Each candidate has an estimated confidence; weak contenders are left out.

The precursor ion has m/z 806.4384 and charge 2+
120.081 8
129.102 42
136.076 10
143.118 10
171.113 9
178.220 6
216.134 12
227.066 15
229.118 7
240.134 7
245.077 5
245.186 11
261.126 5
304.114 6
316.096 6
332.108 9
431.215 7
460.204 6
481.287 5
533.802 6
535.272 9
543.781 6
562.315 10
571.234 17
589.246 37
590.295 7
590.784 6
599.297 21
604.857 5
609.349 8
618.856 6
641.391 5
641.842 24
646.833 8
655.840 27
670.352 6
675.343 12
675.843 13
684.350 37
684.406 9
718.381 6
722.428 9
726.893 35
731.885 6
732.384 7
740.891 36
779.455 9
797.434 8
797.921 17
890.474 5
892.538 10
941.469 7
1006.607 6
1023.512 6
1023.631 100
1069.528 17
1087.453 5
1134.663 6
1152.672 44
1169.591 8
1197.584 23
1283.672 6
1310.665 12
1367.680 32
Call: (+42.01)-SDSKEPRVQQLGLL 99%
Mods: acetylation on the N-terminus
Chemical formula: C69H118N20O24
Calculated mass: 1610.8628 Da
Error: -0.3 ppm
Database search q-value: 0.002
Source protein: C-type lectin domain family 4 member M (CLEC4M, Q9H2X3)
Position in protein: 2-15
Species: Homo sapiens
Measured neutral mass: 1610.862 Da
Residues whose order the peaks leave open: S1-D2, P6-V8
Identified fragments:
internal-LG-28: 143.12
internal-LG: 171.11
internal-SK: 216.13
b2-18: 227.07
b2: 245.08
y2: 245.19
a3: 304.11
b3: 332.11
b4: 460.20
internal-PRVQ: 481.29
b9^2: 535.27
b5-18: 571.23
b5: 589.25
b10-18^2: 590.30
b10-17^2: 590.78
b10^2: 599.30
internal-PRVQQ: 609.35
b11-18^2: 646.83
b11^2: 655.84
b12-18^2: 675.34
b12-18^2+i: 675.84
b12^2: 684.35
y12^2: 684.41
internal-PRVQQL: 722.43
b13-18^2: 731.89
b13-17^2: 732.38
b13^2: 740.89
prec-18^2: 797.43
prec-17^2: 797.92
b8: 941.47
y9-17: 1006.61
y9: 1023.63
b9: 1069.53
y10-18: 1134.66
y10: 1152.67
a10: 1169.59
b10: 1197.58
b11: 1310.67
b12: 1367.68

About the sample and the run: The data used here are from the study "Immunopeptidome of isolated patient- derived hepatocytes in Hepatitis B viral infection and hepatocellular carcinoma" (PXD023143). Source species: Homo sapiens. Conditions of this sample: extract: HLA-I bound peptides (immunoprecipitation). The workflow contained no protease digestion step. Instrument: Orbitrap Fusion Lumos (fragmentation by HCD).